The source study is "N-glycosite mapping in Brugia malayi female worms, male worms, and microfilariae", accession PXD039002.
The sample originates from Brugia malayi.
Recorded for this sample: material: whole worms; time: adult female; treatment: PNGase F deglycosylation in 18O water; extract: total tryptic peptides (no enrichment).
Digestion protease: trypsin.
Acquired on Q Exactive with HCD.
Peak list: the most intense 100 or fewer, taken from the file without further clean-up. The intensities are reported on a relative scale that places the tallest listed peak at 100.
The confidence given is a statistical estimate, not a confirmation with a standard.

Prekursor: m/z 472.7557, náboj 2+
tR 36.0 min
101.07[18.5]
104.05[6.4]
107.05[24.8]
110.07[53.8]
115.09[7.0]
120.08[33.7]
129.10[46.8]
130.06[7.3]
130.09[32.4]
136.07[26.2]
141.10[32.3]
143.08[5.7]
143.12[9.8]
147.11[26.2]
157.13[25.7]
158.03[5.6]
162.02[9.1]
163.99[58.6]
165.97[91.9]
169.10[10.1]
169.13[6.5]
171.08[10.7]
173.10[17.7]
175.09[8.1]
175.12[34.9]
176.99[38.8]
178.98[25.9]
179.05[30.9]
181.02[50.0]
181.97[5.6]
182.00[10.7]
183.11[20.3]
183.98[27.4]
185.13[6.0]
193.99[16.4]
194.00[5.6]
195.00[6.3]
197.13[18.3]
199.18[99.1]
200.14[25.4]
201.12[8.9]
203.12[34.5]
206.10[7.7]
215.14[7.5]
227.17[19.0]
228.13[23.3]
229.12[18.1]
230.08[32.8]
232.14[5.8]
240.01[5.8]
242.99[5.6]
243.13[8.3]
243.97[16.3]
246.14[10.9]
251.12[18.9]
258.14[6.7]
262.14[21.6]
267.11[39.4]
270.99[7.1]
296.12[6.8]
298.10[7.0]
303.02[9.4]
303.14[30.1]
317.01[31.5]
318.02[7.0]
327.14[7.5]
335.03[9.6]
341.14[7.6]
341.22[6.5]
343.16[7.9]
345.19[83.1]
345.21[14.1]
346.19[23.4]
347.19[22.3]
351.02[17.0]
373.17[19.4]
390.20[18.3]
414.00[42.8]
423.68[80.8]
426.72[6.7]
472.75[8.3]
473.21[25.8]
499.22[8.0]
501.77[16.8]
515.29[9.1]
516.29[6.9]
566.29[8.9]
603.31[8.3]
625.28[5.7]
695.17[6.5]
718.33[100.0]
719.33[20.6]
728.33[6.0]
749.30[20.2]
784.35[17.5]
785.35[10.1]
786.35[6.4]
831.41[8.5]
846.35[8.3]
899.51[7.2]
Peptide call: LLDNVQDK, confident, 99%
PTMs: none
Error: -0.6 ppm
Intensity explained: 22%
Backbone bonds with an ion: 6 of 7
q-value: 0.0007
From protein: U5 small nuclear ribonucleoprotein 200 kDa helicase (Bma-snrp-200, A0A0H5S2Y0)
Location: 1614-1621
Measured neutral mass: 943.497 Da
Matched peaks: 147.11 y1 | 262.14 y2 | 390.20 y3 | 603.31 y5 | 718.33 y6 | 831.41 y7 | 227.17 b2 | 129.10 y1-H2O | 130.09 y1-NH3 | 373.17 y3-NH3 | 199.18 a2 | 472.75 parent^2 | 101.07 imm(Q) | 719.33 y6+i